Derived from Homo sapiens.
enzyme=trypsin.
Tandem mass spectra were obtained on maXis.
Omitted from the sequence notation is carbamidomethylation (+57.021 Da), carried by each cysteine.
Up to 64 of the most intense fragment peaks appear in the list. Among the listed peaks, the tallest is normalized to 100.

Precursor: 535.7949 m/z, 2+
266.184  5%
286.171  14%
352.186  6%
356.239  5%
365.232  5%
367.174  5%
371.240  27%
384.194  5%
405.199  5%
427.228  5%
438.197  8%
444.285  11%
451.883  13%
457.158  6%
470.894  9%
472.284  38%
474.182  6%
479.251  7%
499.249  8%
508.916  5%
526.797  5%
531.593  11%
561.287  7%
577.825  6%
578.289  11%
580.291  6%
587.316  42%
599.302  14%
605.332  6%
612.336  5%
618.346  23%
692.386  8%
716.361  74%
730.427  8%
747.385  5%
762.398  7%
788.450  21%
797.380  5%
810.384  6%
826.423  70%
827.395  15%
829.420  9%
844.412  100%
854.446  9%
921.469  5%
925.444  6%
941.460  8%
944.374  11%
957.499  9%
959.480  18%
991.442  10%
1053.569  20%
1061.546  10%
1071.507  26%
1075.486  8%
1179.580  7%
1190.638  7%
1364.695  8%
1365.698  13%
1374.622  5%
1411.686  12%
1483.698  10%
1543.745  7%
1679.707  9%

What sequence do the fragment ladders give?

For precursor m/z 535.7949 and charge 2+: neutral mass 1069.575 Da.

The y ions, taken from the C-terminus, build up from water plus a proton (19.018):
y ion 371.240: +352.222 = a gap, not read here
y ion 472.284: +101.044 = T
y ion 587.316: +115.032 = D
y ion 716.361: +129.045 = E
y ion 844.412: +128.051 = Q
y ion 957.499: +113.087 = L/I
Interval from the last y ion to the full peptide (MH+): 113.08 = L/I

These steps get as far as LLQEDT(352.222 Da), leaving the gaps open. L is written for L/I.

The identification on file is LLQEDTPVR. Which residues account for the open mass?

352.222 = PVR (calculated 352.222)
The peptide's calculated mass is 1069.577 Da.

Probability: 99%
Explained peaks:
mz,ion
371.240,y3
472.284,y4
474.182,internal QEDT
479.251,y8^2
526.797,p-18^2
587.316,y5
599.302,b5
716.361,y6
827.395,y7-17
844.412,y7
957.499,y8
Another precursor seems to contribute: HKVYACEVTHQGLSSPVTK (4+, m/z 536.02): b3 365.232, y6 618.346, y8 788.450, y10 1053.569